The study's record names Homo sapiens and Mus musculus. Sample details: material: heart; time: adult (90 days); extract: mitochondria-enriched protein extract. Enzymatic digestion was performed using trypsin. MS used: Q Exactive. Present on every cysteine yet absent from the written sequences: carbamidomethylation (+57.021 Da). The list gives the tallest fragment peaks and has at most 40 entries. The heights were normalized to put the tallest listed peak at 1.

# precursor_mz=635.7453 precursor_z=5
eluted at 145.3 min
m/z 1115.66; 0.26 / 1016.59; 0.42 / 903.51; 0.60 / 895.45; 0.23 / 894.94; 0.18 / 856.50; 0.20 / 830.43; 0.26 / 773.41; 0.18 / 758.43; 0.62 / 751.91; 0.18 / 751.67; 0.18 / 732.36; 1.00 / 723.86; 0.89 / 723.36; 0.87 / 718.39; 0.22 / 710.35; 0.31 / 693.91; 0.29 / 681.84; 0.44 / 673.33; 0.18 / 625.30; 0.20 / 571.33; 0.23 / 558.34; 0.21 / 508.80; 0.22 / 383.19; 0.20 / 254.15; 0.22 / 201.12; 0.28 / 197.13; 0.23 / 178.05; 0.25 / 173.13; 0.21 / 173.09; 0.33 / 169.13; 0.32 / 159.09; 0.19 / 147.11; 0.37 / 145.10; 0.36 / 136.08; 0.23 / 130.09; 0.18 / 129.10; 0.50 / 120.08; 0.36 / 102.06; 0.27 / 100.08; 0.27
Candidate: ATVEHQENRPSLTPVEATVVLGKEDLTIK
Confidence: good, 90%
Modifications: none
Error: -1.0 ppm
Backbone bonds with an ion: 11 of 28
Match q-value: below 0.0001
From protein: [Pyruvate dehydrogenase (acetyl-transferring)] kinase isozyme 4, mitochondrial (Pdk4, O70571)
Organism: Mus musculus
Observed mass: 3173.690 Da
Order not shown by the fragments: A1-T2, V3-S11, P14-V15, A17-V19, G22-K23, E24-I28
Matched peaks: 732.36 [b13²⁺], 723.86 [b13-H2O²⁺ iso1], 723.36 [b13-H2O²⁺], 758.43 [y14²⁺], 903.51 [y8], 129.10 [y1-H2O], 681.84 [b12²⁺], 1016.59 [y9], 147.11 [y1], 145.10 [a2], 173.09 [b2], 169.13 [internal-PV-CO], 693.91 [y13²⁺], 201.12 [internal-TV], 102.06 [immonium E], 1115.66 [y10], 830.43 [b15²⁺], 895.45 [b16²⁺ iso1], 571.33 [y16³⁺], 197.13 [internal-PV], 718.39 [y6], 254.15 [b3-H2O], 508.80 [y9²⁺], 558.34 [y10²⁺], 173.13 [internal-TV-CO], 856.50 [y16²⁺], 625.30 [b11²⁺], 383.19 [b4-H2O], 673.33 [b12-NH3²⁺], 894.94 [b16²⁺], 130.09 [y1-NH3]